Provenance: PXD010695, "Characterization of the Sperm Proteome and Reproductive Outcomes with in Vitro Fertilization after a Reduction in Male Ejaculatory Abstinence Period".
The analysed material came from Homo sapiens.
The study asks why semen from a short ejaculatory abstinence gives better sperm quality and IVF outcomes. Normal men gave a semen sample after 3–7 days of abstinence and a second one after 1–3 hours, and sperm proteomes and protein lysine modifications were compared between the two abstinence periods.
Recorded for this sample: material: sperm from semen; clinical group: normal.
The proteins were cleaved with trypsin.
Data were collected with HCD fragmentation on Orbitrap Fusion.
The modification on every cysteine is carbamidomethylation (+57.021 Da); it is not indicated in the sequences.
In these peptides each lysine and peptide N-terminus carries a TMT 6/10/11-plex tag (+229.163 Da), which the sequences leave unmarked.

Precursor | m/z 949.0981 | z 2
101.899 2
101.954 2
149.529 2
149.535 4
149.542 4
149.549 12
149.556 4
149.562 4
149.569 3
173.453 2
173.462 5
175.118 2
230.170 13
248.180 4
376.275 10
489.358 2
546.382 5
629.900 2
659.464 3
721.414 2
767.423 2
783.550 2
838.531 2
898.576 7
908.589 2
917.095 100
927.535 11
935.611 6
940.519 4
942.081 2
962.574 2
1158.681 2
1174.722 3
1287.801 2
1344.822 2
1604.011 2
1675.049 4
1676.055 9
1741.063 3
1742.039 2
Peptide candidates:
#1 M(+15.99)KLDYILGLK, 0.90
PTMs: oxidation on M1
Calculated mass: 1896.1727 Da
Precursor mass error: +4.7 ppm
Backbone bonds with an ion: 5 of 9
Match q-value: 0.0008
Precursor neutral mass: 1896.182 Da
Annotated peaks:
- precursor-CH4SO++, 917.095
- cleaved tag, 230.170
- y(1)+, 376.275
- b(4)-CH4SO+, 898.576
- y(6)+, 935.611
- y(3)+, 546.382
- y(4)+, 659.464
- b(6)-CH4SO+, 1174.722
- b(4)+, 962.574
- b(7)-CH4SO+, 1287.801
- y(2)+, 489.358
- b(8)-CH4SO+, 1344.822
- b(3)-CH4SO+, 783.550